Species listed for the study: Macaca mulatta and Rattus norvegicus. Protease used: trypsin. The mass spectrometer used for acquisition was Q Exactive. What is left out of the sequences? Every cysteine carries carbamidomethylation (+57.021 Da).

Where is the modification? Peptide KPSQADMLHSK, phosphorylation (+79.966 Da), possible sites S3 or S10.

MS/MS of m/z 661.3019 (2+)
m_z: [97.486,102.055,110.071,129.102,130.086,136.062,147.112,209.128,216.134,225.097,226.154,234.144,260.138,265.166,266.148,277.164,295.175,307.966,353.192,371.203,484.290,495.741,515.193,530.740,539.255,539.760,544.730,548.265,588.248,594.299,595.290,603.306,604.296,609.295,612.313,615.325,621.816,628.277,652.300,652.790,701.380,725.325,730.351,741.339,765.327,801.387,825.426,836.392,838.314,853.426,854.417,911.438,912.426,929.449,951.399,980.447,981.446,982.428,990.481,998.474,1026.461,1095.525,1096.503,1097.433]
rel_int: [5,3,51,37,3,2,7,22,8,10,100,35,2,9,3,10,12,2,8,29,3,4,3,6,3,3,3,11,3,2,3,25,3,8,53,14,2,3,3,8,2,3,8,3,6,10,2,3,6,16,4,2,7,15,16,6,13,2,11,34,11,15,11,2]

With the modification on S3 there is a fit to y2 at 234.144, y3 at 371.203 and b8 at 951.399; with it on S10 there is not. The residue carrying it is S3: KPS[Phospho]QADMLHSK.

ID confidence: confident, 99%
Assigned peaks: 110.071 = Imm-H | 129.102 = y1-H2O | 130.086 = y1-NH3 | 147.112 = y1 | 209.128 = b2-NH3 | 216.134 = y2-H2O | 225.097 = HS internal | 226.154 = b2 | 234.144 = y2 | 295.175 = b3-H3PO4 | 353.192 = y3-H2O | 371.203 = y3 | 484.290 = y4 | 495.741 = b9-H3PO4++ | 539.255 = b10-H3PO4++ | 539.760 = b10-H3PO4++ 13C | 544.730 = b9++ | 548.265 = y10-H3PO4++ | 588.248 = b10++ | 609.295 = b6-H3PO4 | 612.313 = precursor-H3PO4++ | 615.325 = y5 | 652.300 = precursor-H2O++ | 652.790 = precursor-NH3++ | 730.351 = y6 | 801.387 = y7 | 838.314 = b7 | 853.426 = b8-H3PO4 | 911.438 = y8-H2O | 912.426 = y8-NH3 | 929.449 = y8 | 951.399 = b8 | 990.481 = b9-H3PO4 | 998.474 = y9-H3PO4 | 1095.525 = y10-H3PO4